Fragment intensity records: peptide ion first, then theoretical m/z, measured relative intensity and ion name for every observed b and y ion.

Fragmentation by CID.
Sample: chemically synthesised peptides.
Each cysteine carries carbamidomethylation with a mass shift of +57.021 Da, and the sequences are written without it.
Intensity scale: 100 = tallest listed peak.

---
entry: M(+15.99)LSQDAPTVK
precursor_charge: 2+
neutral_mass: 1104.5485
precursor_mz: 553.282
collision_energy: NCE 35
masses: [246.1812,261.1267,347.2289,348.1588,423.2218,444.2816,476.2173,515.3188,591.2443,630.3457,662.2814,758.4043,759.3342,845.4363,860.3818,958.5204,959.4503]
heights: [2.0,42.0,4.0,13.0,4.0,64.0,6.0,39.0,20.0,30.0,17.0,36.0,12.0,100.0,1.0,5.0,10.0]
annotation: ["y2","b2","y3","b3","y8 2+","y4","b4","y5","b5","y6","b6","y7","b7","y8","b8","y9","b9"]

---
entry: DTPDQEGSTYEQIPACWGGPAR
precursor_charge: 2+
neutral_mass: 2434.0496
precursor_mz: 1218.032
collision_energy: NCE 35
masses: [457.2518,643.3311,686.2628,803.3617,830.3163,874.3988,875.4043,931.3640,971.4516,1084.5356,1094.4272,1341.6368,1351.5284,1464.6125,1504.7002,1605.7478,1632.7024,1749.8013]
heights: [4.0,4.0,2.0,4.0,1.0,1.0,1.0,1.0,100.0,9.0,3.0,6.0,5.0,32.0,3.0,1.0,1.0,2.0]
annotation: ["y5","y6","b6","y7","b8","y8","y16 2+","b9","y9","y10","b10","y12","b12","b13","y13","y14","b15","y16"]

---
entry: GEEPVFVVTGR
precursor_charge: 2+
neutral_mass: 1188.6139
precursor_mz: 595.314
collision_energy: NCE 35
masses: [175.1190,187.0713,232.1404,316.1139,333.1881,389.2345,413.1667,432.2565,437.7609,502.2822,512.2351,531.3250,566.8035,659.3035,678.3933,758.3719,777.4617,857.4404,874.5145,958.4880,1003.5571,1015.5095]
heights: [1.0,12.0,6.0,18.0,22.0,2.0,3.0,50.0,48.0,43.0,13.0,26.0,9.0,17.0,26.0,37.0,5.0,18.0,100.0,9.0,9.0,3.0]
annotation: ["y1","b2","y2","b3","y3","y7 2+","b4","y4","y8 2+","y9 2+","b5","y5","y10 2+","b6","y6","b7","y7","b8","y8","b9","y9","b10"]

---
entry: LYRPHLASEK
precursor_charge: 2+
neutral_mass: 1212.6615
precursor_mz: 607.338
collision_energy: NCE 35
masses: [276.1554,277.1547,334.1874,363.1874,390.7294,426.2480,433.2558,434.2245,469.2643,530.3085,534.2853,547.3086,550.7960,667.3674,684.3675,780.4515,781.4203,851.4886,937.5214,938.5207,1067.5632]
heights: [5.2,5.2,6.9,32.8,24.1,32.8,65.5,41.4,36.2,8.6,62.1,37.9,27.6,41.4,5.2,62.1,91.4,91.4,13.8,37.9,100.0]
annotation: ["y2","b2","b5 2+","y3","b6 2+","b7 2+","b3","y4","y8 2+","b4","b9 2+","y5","y9 2+","b5","y6","b6","y7","b7","y8","b8","b9"]

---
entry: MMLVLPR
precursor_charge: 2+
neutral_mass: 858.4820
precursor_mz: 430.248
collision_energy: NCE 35
masses: [175.1190,242.6657,263.0883,272.1717,299.2078,364.7280,376.1723,385.2558,475.2407,484.3242,588.3248,597.4083,728.4487]
heights: [1.0,2.0,41.0,9.0,6.0,4.0,25.0,34.0,19.0,40.0,5.0,100.0,11.0]
annotation: ["y1","y4 2+","b2","y2","y5 2+","y6 2+","b3","y3","b4","y4","b5","y5","y6"]

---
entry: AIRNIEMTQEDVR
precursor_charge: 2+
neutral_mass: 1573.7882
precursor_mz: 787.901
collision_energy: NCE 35
masses: [274.1874,341.2296,389.2143,455.2725,568.3566,646.3155,697.3992,747.3632,752.3828,828.4396,878.4036,929.4873,1007.4462,1057.5459,1120.5303,1186.5885,1234.5732,1301.6155,1400.6838]
heights: [45.0,2.0,3.0,2.0,2.0,1.0,13.0,3.0,2.0,3.0,12.0,3.0,6.0,2.0,2.0,7.0,5.0,100.0,4.0]
annotation: ["y2","b3","y3","b4","b5","y5","b6","y6","y12 2+","b7","y7","b8","y8","b9","y9","b10","y10","b11","b12"]

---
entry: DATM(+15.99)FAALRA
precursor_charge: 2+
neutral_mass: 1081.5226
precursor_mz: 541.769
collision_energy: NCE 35
masses: [187.0713,246.1561,288.1190,324.6950,359.2401,398.2127,430.2773,435.1544,448.7366,484.2551,497.2448,501.3144,582.2228,648.3828,653.2599,724.2971,795.4182,837.3811,896.4658]
heights: [4.0,21.0,4.0,1.0,15.0,6.0,25.0,9.0,44.0,15.0,100.0,25.0,10.0,26.0,16.0,10.0,9.0,23.0,4.0]
annotation: ["b2","y2","b3","y6 2+","y3","y7 2+","y4","b4","y8 2+","y9 2+","b9 2+","y5","b5","y6","b6","b7","y7","b8","y8"]

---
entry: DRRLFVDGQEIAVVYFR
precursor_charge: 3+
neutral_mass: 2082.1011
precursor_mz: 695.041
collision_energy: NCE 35
masses: [214.6219,272.1353,322.1874,344.6981,394.2323,428.2365,451.7458,480.2565,485.2507,544.2858,562.8086,584.3191,591.3193,608.8071,648.8328,665.3491,683.3875,700.8677,750.4019,754.4246,771.9012,787.4573,799.9361,828.4432,867.5087,881.4678,902.4843,906.4938,955.0020,959.5057,996.5513,1181.6313,1296.6583]
heights: [2.3,1.1,4.6,2.3,33.3,1.1,100.0,3.4,4.6,5.7,1.1,10.3,2.3,10.3,2.3,9.2,17.2,2.3,12.6,20.7,2.3,3.4,13.8,1.1,16.1,11.5,3.4,3.4,9.2,1.1,5.7,59.8,1.1]
annotation: ["b3 2+","b2","y2","b5 2+","b6 2+","b3","b7 2+","b8 2+","y3","b9 2+","y9 2+","y4","y10 2+","b10 2+","y11 2+","b11 2+","y5","b12 2+","b13 2+","y6","y13 2+","b6","b14 2+","y14 2+","y7","b15 2+","b7","y15 2+","b16 2+","b8","y8","y10","y11"]

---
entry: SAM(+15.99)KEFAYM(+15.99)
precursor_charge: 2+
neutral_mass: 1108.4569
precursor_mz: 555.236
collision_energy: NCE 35
masses: [159.0764,166.0532,306.1118,329.1166,400.1537,434.2068,472.7128,476.2012,511.7197,547.2221,563.2494,676.2647,710.3178,781.3549,804.3597,944.4182,951.3951]
heights: [1.0,27.0,5.0,90.0,45.0,10.0,4.0,91.0,11.0,41.0,10.0,10.0,62.0,90.0,33.0,100.0,19.0]
annotation: ["b2","y1","b3","y2","y3","b4","b8 2+","y7 2+","y8 2+","y4","b5","y5","b6","b7","y6","b8","y7"]